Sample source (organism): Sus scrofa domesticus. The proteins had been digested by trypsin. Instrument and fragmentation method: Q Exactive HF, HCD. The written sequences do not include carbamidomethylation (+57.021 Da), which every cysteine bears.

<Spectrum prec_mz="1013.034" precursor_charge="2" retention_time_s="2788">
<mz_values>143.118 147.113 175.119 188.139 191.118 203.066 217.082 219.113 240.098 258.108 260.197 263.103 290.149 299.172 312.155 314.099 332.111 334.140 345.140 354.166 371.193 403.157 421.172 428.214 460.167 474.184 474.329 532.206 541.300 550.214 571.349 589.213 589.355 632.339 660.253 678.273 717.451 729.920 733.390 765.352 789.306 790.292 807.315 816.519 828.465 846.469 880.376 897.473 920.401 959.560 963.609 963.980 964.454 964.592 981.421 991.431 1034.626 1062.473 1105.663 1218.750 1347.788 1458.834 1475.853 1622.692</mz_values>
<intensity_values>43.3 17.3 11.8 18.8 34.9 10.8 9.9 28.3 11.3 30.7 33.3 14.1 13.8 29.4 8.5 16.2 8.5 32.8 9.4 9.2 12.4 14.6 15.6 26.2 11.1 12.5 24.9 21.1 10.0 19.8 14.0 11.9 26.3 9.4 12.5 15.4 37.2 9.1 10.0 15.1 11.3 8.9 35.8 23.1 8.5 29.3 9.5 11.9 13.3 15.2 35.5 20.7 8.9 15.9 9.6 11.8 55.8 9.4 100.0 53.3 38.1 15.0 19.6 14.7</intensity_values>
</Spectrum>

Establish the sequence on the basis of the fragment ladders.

Precursor record: m/z 1013.034 | charge 2+ | neutral mass 2024.053 Da.

y ions, from the C-terminus, starting at water plus a proton (19.018):
y1 147.113: +128.095 = K
y2 260.197: +113.084 = L/I
y4 474.329: +214.132 = maybe L/I + T; order not shown
y5 589.355: +115.026 = D
y6 717.451: +128.096 = K
y7 816.519: +99.068 = V
y9 1034.626: +218.107 = maybe A + F; order not shown
y10 1105.663: +71.037 = A
y11 1218.750: +113.087 = L/I
y12 1347.788: +129.038 = E
y13 1475.853: +128.065 = Q
Interval from the last y ion to the full peptide (MH+): 549.21 = a gap of unknown composition

Reading from the N-terminal end, the b series starts at a proton (1.007):
b2 219.113: +218.106 = maybe A + F; order not shown
b3 334.140: +115.027 = D
b4 421.172: +87.032 = S
b5 550.214: +129.042 = E
b6 678.273: +128.059 = Q
b7 807.315: +129.042 = E
b8 920.401: +113.086 = L/I
b9 991.431: +71.030 = A
b10 1062.473: +71.042 = A

b 1062.473 plus y 816.519 differs from the neutral mass plus two protons by 147.08 = F

Partial sequence: [218.106]DSEQELAAFVKD[214.132]LK. L stands for leucine or isoleucine, which have the same mass.

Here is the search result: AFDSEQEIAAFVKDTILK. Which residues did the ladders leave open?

AF accounts for the 218.106 gap (calc. 218.106).
TI accounts for the 214.132 gap (calc. 214.132).
Total: 2024.047 Da calculated, 2024.053 Da from the precursor.

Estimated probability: 99%
Annotated peaks:
| m/z | ion |
|---|---|
| 147.113 | y1 |
| 260.197 | y2 |
| 474.329 | y4 |
| 589.355 | y5 |
| 717.451 | y6 |
| 816.519 | y7 |
| 1034.626 | y9 |
| 1105.663 | y10 |
| 1218.750 | y11 |
| 1347.788 | y12 |
| 1475.853 | y13 |
| 846.469 | y15++ |
| 219.113 | b2 |
| 334.140 | b3 |
| 421.172 | b4 |
| 550.214 | b5 |
| 678.273 | b6 |
| 807.315 | b7 |
| 920.401 | b8 |
| 991.431 | b9 |
| 1062.473 | b10 |
| 571.349 | y5-H2O |
| 1458.834 | y13-NH3 |
| 729.920 | y13-NH3++ |
| 403.157 | b4-H2O |
| 532.206 | b5-H2O |
| 789.306 | b7-H2O |
| 790.292 | b7-NH3 |
| 191.118 | a2 |
| 203.066 | internal-DS |
| 217.082 | internal-SE |
| 240.098 | internal-EQ-H2O |
| 258.108 | internal-EQ |
| 263.103 | internal-FD |
| 290.149 | internal-AAF |
| 314.099 | internal-DSE-H2O |
| 332.111 | internal-DSE |
| 345.140 | internal-SEQ |
| 371.193 | internal-QEI |
| 460.167 | internal-DSEQ |
| 474.184 | internal-SEQE |